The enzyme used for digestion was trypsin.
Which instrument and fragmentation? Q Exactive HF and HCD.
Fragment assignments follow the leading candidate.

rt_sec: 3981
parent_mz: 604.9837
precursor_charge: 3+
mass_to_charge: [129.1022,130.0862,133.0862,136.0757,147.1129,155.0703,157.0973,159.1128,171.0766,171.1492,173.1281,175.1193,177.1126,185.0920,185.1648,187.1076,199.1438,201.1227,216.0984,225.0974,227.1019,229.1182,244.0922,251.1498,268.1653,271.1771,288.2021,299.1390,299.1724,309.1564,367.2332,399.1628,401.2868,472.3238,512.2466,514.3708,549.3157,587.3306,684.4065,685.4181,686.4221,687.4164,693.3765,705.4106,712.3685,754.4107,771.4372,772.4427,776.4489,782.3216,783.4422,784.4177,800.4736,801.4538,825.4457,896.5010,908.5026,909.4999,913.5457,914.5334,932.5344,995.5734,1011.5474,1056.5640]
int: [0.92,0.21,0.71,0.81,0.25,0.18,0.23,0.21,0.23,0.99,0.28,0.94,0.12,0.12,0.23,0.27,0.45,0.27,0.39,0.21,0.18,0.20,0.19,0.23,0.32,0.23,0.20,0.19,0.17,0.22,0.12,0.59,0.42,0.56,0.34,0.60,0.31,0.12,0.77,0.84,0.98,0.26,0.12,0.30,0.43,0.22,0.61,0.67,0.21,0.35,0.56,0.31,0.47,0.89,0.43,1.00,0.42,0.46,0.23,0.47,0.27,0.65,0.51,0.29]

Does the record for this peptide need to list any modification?
Yes, modified as follows: deamidation on N12.

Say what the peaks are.
| m/z | ion |
|---|---|
| 686.4221 | y(6) |
| 175.1193 | y(1) |
| 801.4538 | y(7) |
| 514.3708 | y(4) |
| 783.4422 | y(7)-H2O |
| 914.5334 | y(8) |
| 401.2868 | y(3) |
| 549.3157 | y(10)-NH3(2+) |
| 784.4177 | y(7)-NH3 |
| 157.0973 | a(2) |
| 271.1771 | y(2)-NH3 |
| 288.2021 | y(2) |
| 185.0920 | b(2) |

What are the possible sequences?
SPEQQETVLDGN(deam)LIIR
Confidence in the match: confident, 98%

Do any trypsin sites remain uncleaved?
No missed cleavages.